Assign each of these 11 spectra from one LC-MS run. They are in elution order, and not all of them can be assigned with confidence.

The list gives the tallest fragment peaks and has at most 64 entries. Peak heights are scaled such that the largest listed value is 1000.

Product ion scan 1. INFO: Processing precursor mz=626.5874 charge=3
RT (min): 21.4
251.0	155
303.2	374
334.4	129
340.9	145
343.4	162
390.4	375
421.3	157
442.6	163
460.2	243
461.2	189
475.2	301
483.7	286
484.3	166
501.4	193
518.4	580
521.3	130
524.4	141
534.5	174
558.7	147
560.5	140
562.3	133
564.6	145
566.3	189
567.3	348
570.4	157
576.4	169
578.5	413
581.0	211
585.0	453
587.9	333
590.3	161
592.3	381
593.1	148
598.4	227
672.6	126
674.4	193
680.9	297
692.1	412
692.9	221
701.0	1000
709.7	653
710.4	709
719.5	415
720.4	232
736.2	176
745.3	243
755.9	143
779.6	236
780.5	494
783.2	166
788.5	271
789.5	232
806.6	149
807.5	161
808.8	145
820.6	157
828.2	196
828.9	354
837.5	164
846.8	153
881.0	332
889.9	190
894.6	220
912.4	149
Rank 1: VSDSAYSN[Deamidated]SC[Carbamidomethyl]SNSQSQR (good) / VSDSAYSNSC[Carbamidomethyl]SN[Deamidated]SQSQR (speculative)
The peaks do not settle the modification site.
Mods: deamidation on N8 and carbamidomethylation on C10
Formula: C71H112N24O34S
Backbone bonds with an ion: 9 of 16
Protein match: Period circadian protein (per, P07663)
Organism: Drosophila melanogaster
Residues whose order the peaks leave open: S2-A5, Y6-S7, N8-S9, N12-S13, Q16-R17
Peak assignments, taking the likeliest candidate:
251.0	155 unknown
303.2	374 y(2)
334.4	129 unknown
340.9	145 unknown
343.4	162 unknown
390.4	375 y(3)
421.3	157 unknown
442.6	163 unknown
460.2	243 b(5)
461.2	189 unknown
475.2	301 unknown
483.7	286 unknown
484.3	166 unknown
501.4	193 y(4)-NH3
518.4	580 y(4)
521.3	130 unknown
524.4	141 unknown
534.5	174 unknown
558.7	147 unknown
560.5	140 unknown
562.3	133 unknown
564.6	145 unknown
566.3	189 unknown
567.3	348 unknown
570.4	157 unknown
576.4	169 unknown
578.5	413 unknown
581.0	211 unknown
585.0	453 y(10)++
587.9	333 unknown
590.3	161 unknown
592.3	381 unknown
593.1	148 unknown
598.4	227 unknown
672.6	126 unknown
674.4	193 unknown
680.9	297 b(13)++
692.1	412 unknown
692.9	221 unknown
701.0	1000 unknown
709.7	653 y(12)++
710.4	709 unknown
719.5	415 y(6)
720.4	232 y(6) iso1
736.2	176 unknown
745.3	243 y(13)++ or b(14)++
755.9	143 unknown
779.6	236 unknown
780.5	494 unknown
783.2	166 unknown
788.5	271 b(15)++ or y(7)-H2O
789.5	232 unknown
806.6	149 y(7)
807.5	161 unknown
808.8	145 unknown
820.6	157 unknown
828.2	196 unknown
828.9	354 unknown
837.5	164 unknown
846.8	153 unknown
881.0	332 unknown
889.9	190 y(16)++
894.6	220 unknown
912.4	149 b(9)

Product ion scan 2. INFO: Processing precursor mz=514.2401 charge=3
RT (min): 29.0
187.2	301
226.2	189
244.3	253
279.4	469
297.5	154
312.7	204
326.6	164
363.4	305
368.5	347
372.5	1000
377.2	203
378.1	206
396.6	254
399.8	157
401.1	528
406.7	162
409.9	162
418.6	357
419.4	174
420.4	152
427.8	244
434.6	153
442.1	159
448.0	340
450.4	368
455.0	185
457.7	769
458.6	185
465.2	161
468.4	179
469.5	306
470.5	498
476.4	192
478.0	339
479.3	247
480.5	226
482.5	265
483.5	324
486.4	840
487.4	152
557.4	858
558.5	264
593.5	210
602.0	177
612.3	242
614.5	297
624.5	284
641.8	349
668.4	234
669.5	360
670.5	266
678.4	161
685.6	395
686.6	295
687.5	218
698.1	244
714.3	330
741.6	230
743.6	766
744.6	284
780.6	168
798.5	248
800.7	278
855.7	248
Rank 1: [Carbamidomethyl]-GGSHSWEGEANKPK (tentative) / GGSHSWE[Carbamidomethyl]GEANKPK (speculative) / GGSH[Carbamidomethyl]SWEGEANKPK (speculative) / GGSHSWEGE[Carbamidomethyl]ANKPK (speculative)
The peaks do not settle the modification site.
Peak assignments, taking the likeliest candidate:
187.2	301 unknown
226.2	189 unknown
244.3	253 y(2)
279.4	469 y(5)++
297.5	154 unknown
312.7	204 unknown
326.6	164 unknown
363.4	305 unknown
368.5	347 unknown
372.5	1000 y(3) or y(7)++
377.2	203 unknown
378.1	206 unknown
396.6	254 unknown
399.8	157 b(7)++
401.1	528 unknown
406.7	162 unknown
409.9	162 unknown
418.6	357 unknown
419.4	174 unknown
420.4	152 unknown
427.8	244 unknown
434.6	153 unknown
442.1	159 unknown
448.0	340 unknown
450.4	368 unknown
455.0	185 unknown
457.7	769 unknown
458.6	185 unknown
465.2	161 unknown
468.4	179 unknown
469.5	306 unknown
470.5	498 unknown
476.4	192 unknown
478.0	339 unknown
479.3	247 unknown
480.5	226 unknown
482.5	265 unknown
483.5	324 b(5)
486.4	840 y(4)
487.4	152 y(4) iso1
557.4	858 y(5)
558.5	264 y(5) iso1
593.5	210 unknown
602.0	177 unknown
612.3	242 unknown
614.5	297 unknown
624.5	284 unknown
641.8	349 y(11)++
668.4	234 unknown
669.5	360 b(6)
670.5	266 unknown
678.4	161 unknown
685.6	395 y(12)++
686.6	295 unknown
687.5	218 unknown
698.1	244 b(13)++
714.3	330 y(13)++
741.6	230 unknown
743.6	766 y(7)
744.6	284 y(7) iso1
780.6	168 unknown
798.5	248 b(7)
800.7	278 unknown
855.7	248 b(8) or y(8)-NH3

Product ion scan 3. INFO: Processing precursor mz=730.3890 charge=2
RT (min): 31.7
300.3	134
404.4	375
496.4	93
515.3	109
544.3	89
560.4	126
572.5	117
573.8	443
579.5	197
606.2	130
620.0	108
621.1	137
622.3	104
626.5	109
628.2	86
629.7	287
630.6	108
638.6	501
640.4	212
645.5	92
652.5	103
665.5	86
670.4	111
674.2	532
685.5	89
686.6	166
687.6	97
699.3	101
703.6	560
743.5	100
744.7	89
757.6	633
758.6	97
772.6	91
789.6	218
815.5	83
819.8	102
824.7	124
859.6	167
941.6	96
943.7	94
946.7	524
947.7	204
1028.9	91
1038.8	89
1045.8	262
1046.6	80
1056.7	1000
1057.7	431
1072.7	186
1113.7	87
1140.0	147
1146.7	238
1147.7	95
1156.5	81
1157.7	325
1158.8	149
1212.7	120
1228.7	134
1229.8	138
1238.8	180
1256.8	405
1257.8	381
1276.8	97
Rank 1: no confident match

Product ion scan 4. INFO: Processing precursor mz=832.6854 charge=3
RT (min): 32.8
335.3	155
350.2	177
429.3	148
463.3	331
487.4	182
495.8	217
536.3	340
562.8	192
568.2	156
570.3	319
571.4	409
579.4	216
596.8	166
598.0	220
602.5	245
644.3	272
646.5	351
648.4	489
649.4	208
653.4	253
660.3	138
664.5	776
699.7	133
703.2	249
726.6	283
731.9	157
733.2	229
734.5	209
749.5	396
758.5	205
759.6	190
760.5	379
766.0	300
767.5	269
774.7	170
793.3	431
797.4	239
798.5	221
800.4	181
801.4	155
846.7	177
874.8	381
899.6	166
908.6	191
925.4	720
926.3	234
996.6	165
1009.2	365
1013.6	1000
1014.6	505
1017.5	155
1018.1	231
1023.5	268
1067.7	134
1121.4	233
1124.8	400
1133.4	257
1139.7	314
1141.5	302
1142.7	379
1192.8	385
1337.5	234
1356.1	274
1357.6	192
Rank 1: SDPYGQTGGSGNAYQN[Deamidated]AYQSSGASK (fair)
Peak assignments:
335.3	155 unknown
350.2	177 unknown
429.3	148 unknown
463.3	331 b(4)
487.4	182 unknown
495.8	217 unknown
536.3	340 y(6)
562.8	192 unknown
568.2	156 unknown
570.3	319 unknown
571.4	409 y(11)++
579.4	216 unknown
596.8	166 b(13)++
598.0	220 unknown
602.5	245 unknown
644.3	272 unknown
646.5	351 unknown
648.4	489 b(6)
649.4	208 b(6) iso1
653.4	253 unknown
660.3	138 unknown
664.5	776 y(7)
699.7	133 unknown
703.2	249 unknown
726.6	283 unknown
731.9	157 unknown
733.2	229 unknown
734.5	209 unknown
749.5	396 b(7)
758.5	205 unknown
759.6	190 unknown
760.5	379 unknown
766.0	300 unknown
767.5	269 unknown
774.7	170 unknown
793.3	431 unknown
797.4	239 unknown
798.5	221 unknown
800.4	181 unknown
801.4	155 unknown
846.7	177 unknown
874.8	381 y(18)++
899.6	166 unknown
908.6	191 unknown
925.4	720 unknown
926.3	234 unknown
996.6	165 y(10)-NH3
1009.2	365 unknown
1013.6	1000 y(10)
1014.6	505 y(10) iso1
1017.5	155 y(21)++
1018.1	231 unknown
1023.5	268 unknown
1067.7	134 unknown
1121.4	233 b(12)
1124.8	400 unknown
1133.4	257 unknown
1139.7	314 unknown
1141.5	302 y(11)
1142.7	379 unknown
1192.8	385 b(13)
1337.5	234 unknown
1356.1	274 unknown
1357.6	192 unknown

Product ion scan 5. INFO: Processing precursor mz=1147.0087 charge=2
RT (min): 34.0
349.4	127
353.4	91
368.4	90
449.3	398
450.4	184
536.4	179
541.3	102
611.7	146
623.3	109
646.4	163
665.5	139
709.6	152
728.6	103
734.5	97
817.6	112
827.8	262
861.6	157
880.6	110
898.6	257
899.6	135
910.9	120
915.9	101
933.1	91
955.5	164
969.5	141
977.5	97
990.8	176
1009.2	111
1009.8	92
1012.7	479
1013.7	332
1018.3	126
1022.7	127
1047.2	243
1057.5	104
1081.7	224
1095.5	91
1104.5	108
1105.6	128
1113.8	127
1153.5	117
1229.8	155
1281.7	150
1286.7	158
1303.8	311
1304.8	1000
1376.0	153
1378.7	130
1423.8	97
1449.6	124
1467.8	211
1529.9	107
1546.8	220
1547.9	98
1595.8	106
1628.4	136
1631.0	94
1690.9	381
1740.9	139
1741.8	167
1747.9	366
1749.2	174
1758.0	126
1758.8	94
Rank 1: PYGQTGGSGNAYQNAYQSSGASK (fair)
Peak assignments:
349.4	127 unknown
353.4	91 unknown
368.4	90 unknown
449.3	398 y(5)
450.4	184 unknown
536.4	179 y(6)
541.3	102 unknown
611.7	146 unknown
623.3	109 unknown
646.4	163 y(7)-H2O
665.5	139 unknown
709.6	152 unknown
728.6	103 unknown
734.5	97 unknown
817.6	112 unknown
827.8	262 y(8)
861.6	157 unknown
880.6	110 y(9)-H2O
898.6	257 y(9)
899.6	135 y(9) iso1
910.9	120 unknown
915.9	101 unknown
933.1	91 unknown
955.5	164 unknown
969.5	141 unknown
977.5	97 unknown
990.8	176 b(11)
1009.2	111 unknown
1009.8	92 unknown
1012.7	479 y(10)
1013.7	332 y(10) iso1
1018.3	126 unknown
1022.7	127 unknown
1047.2	243 unknown
1057.5	104 unknown
1081.7	224 unknown
1095.5	91 unknown
1104.5	108 unknown
1105.6	128 unknown
1113.8	127 unknown
1153.5	117 unknown
1229.8	155 unknown
1281.7	150 b(13)
1286.7	158 y(12)-NH3
1303.8	311 y(12)
1304.8	1000 unknown
1376.0	153 unknown
1378.7	130 b(14)-NH3
1423.8	97 unknown
1449.6	124 unknown
1467.8	211 unknown
1529.9	107 unknown
1546.8	220 unknown
1547.9	98 unknown
1595.8	106 unknown
1628.4	136 unknown
1631.0	94 unknown
1690.9	381 unknown
1740.9	139 b(17)-NH3
1741.8	167 b(17)-NH3 iso1
1747.9	366 unknown
1749.2	174 unknown
1758.0	126 b(17)
1758.8	94 b(17) iso1

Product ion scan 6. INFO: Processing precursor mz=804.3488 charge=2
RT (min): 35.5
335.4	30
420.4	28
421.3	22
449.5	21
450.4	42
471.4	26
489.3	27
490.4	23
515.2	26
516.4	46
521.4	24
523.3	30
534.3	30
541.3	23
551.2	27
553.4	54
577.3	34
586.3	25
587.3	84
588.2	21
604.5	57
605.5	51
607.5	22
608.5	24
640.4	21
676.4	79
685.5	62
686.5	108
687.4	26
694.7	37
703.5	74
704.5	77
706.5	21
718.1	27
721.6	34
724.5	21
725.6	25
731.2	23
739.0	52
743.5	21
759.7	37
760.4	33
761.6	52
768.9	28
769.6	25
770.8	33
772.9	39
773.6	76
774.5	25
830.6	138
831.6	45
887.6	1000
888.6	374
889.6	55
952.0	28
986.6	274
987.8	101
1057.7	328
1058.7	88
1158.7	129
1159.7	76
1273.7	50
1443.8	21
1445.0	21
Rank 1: YGNN[Deamidated]TAVGGGYDQYK (good) / YGN[Deamidated]NTAVGGGYDQYK (speculative)
The peaks do not settle the modification site.
Mods: deamidation on N4
Formula: C70H98N18O26
Backbone bonds with an ion: 8 of 14
Residues whose order the peaks leave open: Y1-N3, G10-Y11, D12-K15
Peak assignments, taking the likeliest candidate:
335.4	30 b(3)
420.4	28 y(3)-H2O
421.3	22 unknown
449.5	21 unknown
450.4	42 b(4)
471.4	26 unknown
489.3	27 unknown
490.4	23 unknown
515.2	26 unknown
516.4	46 unknown
521.4	24 unknown
523.3	30 a(5)
534.3	30 b(5)-NH3
541.3	23 unknown
551.2	27 unknown
553.4	54 y(4)
577.3	34 unknown
586.3	25 unknown
587.3	84 unknown
588.2	21 unknown
604.5	57 b(6)-H2O
605.5	51 unknown
607.5	22 unknown
608.5	24 unknown
640.4	21 unknown
676.4	79 unknown
685.5	62 unknown
686.5	108 unknown
687.4	26 unknown
694.7	37 unknown
703.5	74 b(7)-H2O
704.5	77 b(7)-NH3
706.5	21 unknown
718.1	27 unknown
721.6	34 b(7)
724.5	21 unknown
725.6	25 unknown
731.2	23 unknown
739.0	52 unknown
743.5	21 unknown
759.7	37 unknown
760.4	33 unknown
761.6	52 unknown
768.9	28 unknown
769.6	25 unknown
770.8	33 unknown
772.9	39 unknown
773.6	76 y(6)
774.5	25 y(6) iso1
830.6	138 y(7)
831.6	45 y(7) iso1
887.6	1000 y(8)
888.6	374 y(8) iso1
889.6	55 unknown
952.0	28 unknown
986.6	274 y(9)
987.8	101 y(9) iso1
1057.7	328 y(10)
1058.7	88 y(10) iso1
1158.7	129 y(11)
1159.7	76 y(11) iso1
1273.7	50 y(12)
1443.8	21 b(14)-H2O
1445.0	21 unknown

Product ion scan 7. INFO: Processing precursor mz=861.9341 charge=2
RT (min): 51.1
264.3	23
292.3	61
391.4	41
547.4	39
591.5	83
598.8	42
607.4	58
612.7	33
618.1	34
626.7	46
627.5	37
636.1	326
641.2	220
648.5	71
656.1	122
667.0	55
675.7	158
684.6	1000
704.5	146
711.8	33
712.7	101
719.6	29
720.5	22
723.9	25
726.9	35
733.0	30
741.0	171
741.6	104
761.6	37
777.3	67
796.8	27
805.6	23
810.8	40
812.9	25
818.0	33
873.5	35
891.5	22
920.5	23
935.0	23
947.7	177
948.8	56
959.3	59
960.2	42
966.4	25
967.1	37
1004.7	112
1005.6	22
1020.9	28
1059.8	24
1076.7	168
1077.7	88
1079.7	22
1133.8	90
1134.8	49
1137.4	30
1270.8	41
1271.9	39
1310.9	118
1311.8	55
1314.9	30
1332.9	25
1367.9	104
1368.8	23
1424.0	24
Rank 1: LELPH[Carbamidomethyl]ENELTVSER (tentative) / LELPHENE[Carbamidomethyl]LTVSER (speculative) / LELPHE[Carbamidomethyl]NELTVSER (speculative)
The peaks do not settle the modification site.
Peak assignments, taking the likeliest candidate:
264.3	23 unknown
292.3	61 unknown
391.4	41 y(3)
547.4	39 unknown
591.5	83 y(5)
598.8	42 unknown
607.4	58 unknown
612.7	33 unknown
618.1	34 unknown
626.7	46 unknown
627.5	37 unknown
636.1	326 y(10)++
641.2	220 unknown
648.5	71 unknown
656.1	122 unknown
667.0	55 unknown
675.7	158 y(11)-H2O++
684.6	1000 y(11)++
704.5	146 y(6)
711.8	33 unknown
712.7	101 unknown
719.6	29 unknown
720.5	22 unknown
723.9	25 unknown
726.9	35 unknown
733.0	30 unknown
741.0	171 y(12)++
741.6	104 unknown
761.6	37 unknown
777.3	67 unknown
796.8	27 unknown
805.6	23 y(13)++
810.8	40 unknown
812.9	25 unknown
818.0	33 unknown
873.5	35 b(7)-NH3
891.5	22 unknown
920.5	23 unknown
935.0	23 unknown
947.7	177 y(8)
948.8	56 y(8) iso1
959.3	59 unknown
960.2	42 unknown
966.4	25 unknown
967.1	37 unknown
1004.7	112 unknown
1005.6	22 unknown
1020.9	28 unknown
1059.8	24 y(9)-NH3
1076.7	168 y(9)
1077.7	88 y(9) iso1
1079.7	22 unknown
1133.8	90 unknown
1134.8	49 unknown
1137.4	30 unknown
1270.8	41 y(10)
1271.9	39 y(10) iso1
1310.9	118 unknown
1311.8	55 unknown
1314.9	30 b(11)-H2O
1332.9	25 b(11)
1367.9	104 y(11)
1368.8	23 y(11) iso1
1424.0	24 unknown

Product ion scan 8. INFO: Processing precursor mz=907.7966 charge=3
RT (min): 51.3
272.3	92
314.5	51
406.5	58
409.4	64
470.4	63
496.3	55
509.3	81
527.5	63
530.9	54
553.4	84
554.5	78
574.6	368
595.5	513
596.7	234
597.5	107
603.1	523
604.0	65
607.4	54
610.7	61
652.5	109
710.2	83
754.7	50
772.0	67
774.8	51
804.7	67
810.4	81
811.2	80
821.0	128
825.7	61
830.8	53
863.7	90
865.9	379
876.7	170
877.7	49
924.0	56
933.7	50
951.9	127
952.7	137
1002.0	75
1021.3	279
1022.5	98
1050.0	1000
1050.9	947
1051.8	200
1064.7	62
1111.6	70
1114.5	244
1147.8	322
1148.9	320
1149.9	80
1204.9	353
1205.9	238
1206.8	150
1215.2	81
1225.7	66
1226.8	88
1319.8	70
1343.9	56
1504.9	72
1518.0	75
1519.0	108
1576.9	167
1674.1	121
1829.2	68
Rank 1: FFNSKPVTAPAELDPPK[Carbamidomethyl]TEPPEPR (speculative) / FFNSKPVTAPAELD[Carbamidomethyl]PPKTEPPEPR (speculative) / FFNSKPVTAPAELDPPKTE[Carbamidomethyl]PPEPR (speculative)
The peaks do not settle the modification site.
Peak assignments, taking the likeliest candidate:
272.3	92 y(2)
314.5	51 unknown
406.5	58 unknown
409.4	64 b(3)
470.4	63 unknown
496.3	55 b(4)
509.3	81 unknown
527.5	63 unknown
530.9	54 unknown
553.4	84 unknown
554.5	78 unknown
574.6	368 unknown
595.5	513 y(5)
596.7	234 y(5) iso1
597.5	107 unknown
603.1	523 y(10)++
604.0	65 unknown
607.4	54 b(5)-NH3
610.7	61 unknown
652.5	109 unknown
710.2	83 unknown
754.7	50 unknown
772.0	67 y(21)+++
774.8	51 unknown
804.7	67 unknown
810.4	81 unknown
811.2	80 unknown
821.0	128 unknown
825.7	61 unknown
830.8	53 unknown
863.7	90 unknown
865.9	379 y(15)++
876.7	170 unknown
877.7	49 unknown
924.0	56 unknown
933.7	50 unknown
951.9	127 y(17)++
952.7	137 unknown
1002.0	75 unknown
1021.3	279 unknown
1022.5	98 unknown
1050.0	1000 y(19)++
1050.9	947 unknown
1051.8	200 unknown
1064.7	62 unknown
1111.6	70 unknown
1114.5	244 unknown
1147.8	322 unknown
1148.9	320 unknown
1149.9	80 unknown
1204.9	353 y(10)
1205.9	238 y(10) iso1
1206.8	150 unknown
1215.2	81 unknown
1225.7	66 b(22)++
1226.8	88 unknown
1319.8	70 y(11)
1343.9	56 unknown
1504.9	72 unknown
1518.0	75 unknown
1519.0	108 unknown
1576.9	167 unknown
1674.1	121 unknown
1829.2	68 unknown

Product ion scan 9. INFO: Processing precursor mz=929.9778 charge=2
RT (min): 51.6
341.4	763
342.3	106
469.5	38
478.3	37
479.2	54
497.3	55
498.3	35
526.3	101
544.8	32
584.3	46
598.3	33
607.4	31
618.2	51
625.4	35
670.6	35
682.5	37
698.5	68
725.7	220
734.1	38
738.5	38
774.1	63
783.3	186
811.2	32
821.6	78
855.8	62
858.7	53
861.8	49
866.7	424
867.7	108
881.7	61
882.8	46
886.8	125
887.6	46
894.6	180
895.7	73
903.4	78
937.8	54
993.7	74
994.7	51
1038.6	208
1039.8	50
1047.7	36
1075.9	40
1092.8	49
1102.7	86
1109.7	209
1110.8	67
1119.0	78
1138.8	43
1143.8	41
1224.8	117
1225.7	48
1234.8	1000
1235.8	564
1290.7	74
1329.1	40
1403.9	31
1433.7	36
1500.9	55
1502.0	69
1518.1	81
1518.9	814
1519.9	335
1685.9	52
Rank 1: FFN[Deamidated]SKPVTAPAELDPPK (fair)
Peak assignments:
341.4	763 y(3)
342.3	106 unknown
469.5	38 unknown
478.3	37 unknown
479.2	54 b(4)-H2O
497.3	55 b(4)
498.3	35 unknown
526.3	101 unknown
544.8	32 unknown
584.3	46 unknown
598.3	33 unknown
607.4	31 b(5)-H2O
618.2	51 unknown
625.4	35 b(5)
670.6	35 unknown
682.5	37 unknown
698.5	68 y(6)
725.7	220 y(14)++
734.1	38 unknown
738.5	38 unknown
774.1	63 unknown
783.3	186 y(15)++
811.2	32 unknown
821.6	78 b(7)
855.8	62 unknown
858.7	53 unknown
861.8	49 unknown
866.7	424 y(8)
867.7	108 y(8) iso1
881.7	61 unknown
882.8	46 unknown
886.8	125 unknown
887.6	46 unknown
894.6	180 a(8)
895.7	73 unknown
903.4	78 unknown
937.8	54 y(9)
993.7	74 b(9)
994.7	51 b(9) iso1
1038.6	208 y(10)
1039.8	50 y(10) iso1
1047.7	36 unknown
1075.9	40 unknown
1092.8	49 unknown
1102.7	86 unknown
1109.7	209 unknown
1110.8	67 unknown
1119.0	78 unknown
1138.8	43 unknown
1143.8	41 b(11)-H2O
1224.8	117 unknown
1225.7	48 unknown
1234.8	1000 y(12)
1235.8	564 y(12) iso1
1290.7	74 b(12)
1329.1	40 unknown
1403.9	31 b(13)
1433.7	36 unknown
1500.9	55 b(14)-H2O
1502.0	69 b(14)-NH3
1518.1	81 unknown
1518.9	814 b(14)
1519.9	335 b(14) iso1
1685.9	52 unknown

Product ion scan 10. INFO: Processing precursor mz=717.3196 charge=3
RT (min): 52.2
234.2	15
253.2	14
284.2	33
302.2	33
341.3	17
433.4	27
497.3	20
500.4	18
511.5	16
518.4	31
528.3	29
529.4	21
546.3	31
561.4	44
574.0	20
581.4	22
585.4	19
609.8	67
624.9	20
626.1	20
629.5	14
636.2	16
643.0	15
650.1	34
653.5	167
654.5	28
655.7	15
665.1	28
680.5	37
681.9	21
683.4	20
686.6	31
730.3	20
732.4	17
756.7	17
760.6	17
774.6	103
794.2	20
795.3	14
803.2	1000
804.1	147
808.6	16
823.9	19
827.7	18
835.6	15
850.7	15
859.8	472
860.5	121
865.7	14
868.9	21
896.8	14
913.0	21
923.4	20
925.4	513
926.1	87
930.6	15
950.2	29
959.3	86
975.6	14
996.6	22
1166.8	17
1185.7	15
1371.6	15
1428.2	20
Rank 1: DSVMLGEISPHH[Carbamidomethyl]DYYDSK (speculative) / DSVMLGEISPH[Carbamidomethyl]HDYYDSK (speculative) / DSVMLGEISPHHDYYD[Carbamidomethyl]SK (speculative) / DSVMLGEISPHHD[Carbamidomethyl]YYDSK (speculative)
The peaks do not settle the modification site.
Peak assignments, taking the likeliest candidate:
234.2	15 unknown
253.2	14 unknown
284.2	33 b(3)-H2O
302.2	33 b(3)
341.3	17 unknown
433.4	27 b(4)
497.3	20 unknown
500.4	18 unknown
511.5	16 unknown
518.4	31 unknown
528.3	29 b(5)-H2O
529.4	21 unknown
546.3	31 b(5)
561.4	44 y(8)++
574.0	20 unknown
581.4	22 unknown
585.4	19 unknown
609.8	67 y(9)++
624.9	20 unknown
626.1	20 unknown
629.5	14 unknown
636.2	16 unknown
643.0	15 unknown
650.1	34 unknown
653.5	167 y(10)++
654.5	28 unknown
655.7	15 unknown
665.1	28 unknown
680.5	37 unknown
681.9	21 unknown
683.4	20 unknown
686.6	31 unknown
730.3	20 unknown
732.4	17 unknown
756.7	17 unknown
760.6	17 unknown
774.6	103 y(12)++
794.2	20 unknown
795.3	14 unknown
803.2	1000 y(13)++
804.1	147 unknown
808.6	16 unknown
823.9	19 unknown
827.7	18 unknown
835.6	15 unknown
850.7	15 unknown
859.8	472 y(14)++
860.5	121 unknown
865.7	14 unknown
868.9	21 unknown
896.8	14 unknown
913.0	21 unknown
923.4	20 unknown
925.4	513 y(15)++
926.1	87 unknown
930.6	15 unknown
950.2	29 b(16)-H2O++
959.3	86 b(16)++
975.6	14 unknown
996.6	22 unknown
1166.8	17 unknown
1185.7	15 unknown
1371.6	15 unknown
1428.2	20 unknown

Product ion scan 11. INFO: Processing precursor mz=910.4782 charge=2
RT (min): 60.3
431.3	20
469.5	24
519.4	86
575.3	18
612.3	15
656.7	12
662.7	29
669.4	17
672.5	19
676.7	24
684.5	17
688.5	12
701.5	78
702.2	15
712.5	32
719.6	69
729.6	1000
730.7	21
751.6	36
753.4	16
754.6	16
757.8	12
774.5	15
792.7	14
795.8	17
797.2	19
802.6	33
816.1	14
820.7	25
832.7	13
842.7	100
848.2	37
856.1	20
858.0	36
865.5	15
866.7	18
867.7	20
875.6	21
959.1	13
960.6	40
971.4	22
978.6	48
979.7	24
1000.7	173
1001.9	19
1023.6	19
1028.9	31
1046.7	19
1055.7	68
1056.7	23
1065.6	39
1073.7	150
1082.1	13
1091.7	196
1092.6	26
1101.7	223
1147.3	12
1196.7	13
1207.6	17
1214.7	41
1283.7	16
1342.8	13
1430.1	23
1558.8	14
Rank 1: ATFASQITTGIPIAE[Carbamidomethyl]SR (fair)
Peak assignments:
431.3	20 unknown
469.5	24 unknown
519.4	86 y(4)
575.3	18 unknown
612.3	15 unknown
656.7	12 unknown
662.7	29 unknown
669.4	17 unknown
672.5	19 unknown
676.7	24 unknown
684.5	17 unknown
688.5	12 unknown
701.5	78 b(7)-H2O
702.2	15 unknown
712.5	32 y(6)-NH3
719.6	69 b(7)
729.6	1000 y(6)
730.7	21 y(6) iso1
751.6	36 unknown
753.4	16 unknown
754.6	16 unknown
757.8	12 unknown
774.5	15 unknown
792.7	14 unknown
795.8	17 unknown
797.2	19 unknown
802.6	33 b(8)-H2O
816.1	14 unknown
820.7	25 b(8)
832.7	13 unknown
842.7	100 y(7)
848.2	37 unknown
856.1	20 unknown
858.0	36 unknown
865.5	15 unknown
866.7	18 unknown
867.7	20 unknown
875.6	21 unknown
959.1	13 unknown
960.6	40 b(10)-H2O
971.4	22 unknown
978.6	48 b(10)
979.7	24 b(10) iso1
1000.7	173 y(9)
1001.9	19 unknown
1023.6	19 unknown
1028.9	31 unknown
1046.7	19 unknown
1055.7	68 unknown
1056.7	23 unknown
1065.6	39 unknown
1073.7	150 b(11)-H2O
1082.1	13 unknown
1091.7	196 b(11)
1092.6	26 b(11) iso1
1101.7	223 y(10)
1147.3	12 unknown
1196.7	13 unknown
1207.6	17 unknown
1214.7	41 y(11)
1283.7	16 unknown
1342.8	13 unknown
1430.1	23 unknown
1558.8	14 unknown

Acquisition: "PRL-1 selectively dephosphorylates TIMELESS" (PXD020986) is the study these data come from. Taxonomy: Drosophila melanogaster. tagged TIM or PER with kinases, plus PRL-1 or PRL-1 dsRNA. Recorded for this sample: strain: S2; material: cells, immunoprecipitated gel band. The protease here was trypsin. Setup: LTQ Orbitrap Elite, CID. The fragment scans are low resolution (about ±0.5 m/z).